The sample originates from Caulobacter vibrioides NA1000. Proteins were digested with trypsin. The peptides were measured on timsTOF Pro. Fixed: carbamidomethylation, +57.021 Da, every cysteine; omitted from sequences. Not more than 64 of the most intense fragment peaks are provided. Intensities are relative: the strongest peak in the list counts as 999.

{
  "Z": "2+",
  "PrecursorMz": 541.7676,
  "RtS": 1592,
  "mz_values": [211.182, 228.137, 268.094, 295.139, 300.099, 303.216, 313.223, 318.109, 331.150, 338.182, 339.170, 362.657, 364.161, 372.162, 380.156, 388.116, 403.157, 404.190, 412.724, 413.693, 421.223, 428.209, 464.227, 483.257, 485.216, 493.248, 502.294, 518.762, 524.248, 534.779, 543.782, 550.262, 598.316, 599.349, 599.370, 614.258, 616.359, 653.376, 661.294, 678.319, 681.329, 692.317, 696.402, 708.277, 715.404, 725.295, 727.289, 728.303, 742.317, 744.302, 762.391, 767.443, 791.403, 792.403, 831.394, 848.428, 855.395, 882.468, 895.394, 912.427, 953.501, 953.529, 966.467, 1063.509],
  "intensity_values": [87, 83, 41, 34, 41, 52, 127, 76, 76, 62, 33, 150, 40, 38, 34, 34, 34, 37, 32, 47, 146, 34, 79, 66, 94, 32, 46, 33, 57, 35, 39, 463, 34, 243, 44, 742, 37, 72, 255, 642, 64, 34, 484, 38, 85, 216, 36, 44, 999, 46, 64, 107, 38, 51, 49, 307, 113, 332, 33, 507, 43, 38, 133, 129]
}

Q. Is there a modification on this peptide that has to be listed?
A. Yes. To be listed: oxidation on M7.

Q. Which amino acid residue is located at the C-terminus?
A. Arginine (R)

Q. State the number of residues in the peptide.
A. Length: 9 residues.

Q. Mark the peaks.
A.
338.182	y2 +YR
485.216	y3 +M(+15.99)
614.258	y4 +E
742.317	y5 +Q
855.395	y6 +L
428.209	y6(2+)
912.427	y7 +G
228.137	b3 +GLG
598.316	b6 +LQE
550.262	y4-64
678.319	y5-64
725.295	y5-17
362.657	y5-18(2+)
791.403	y6-64
848.428	y7-64
895.394	y7-17

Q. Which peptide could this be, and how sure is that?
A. GLGLQEM(+15.99)YR - 0.99

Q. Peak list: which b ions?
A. b3 and b6.

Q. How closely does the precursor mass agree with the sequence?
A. Expected m/z 541.7686; deviation -1.8 ppm.

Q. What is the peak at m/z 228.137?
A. m/z 228.137 is b3: the first 3 residues (GLG), charge 1+.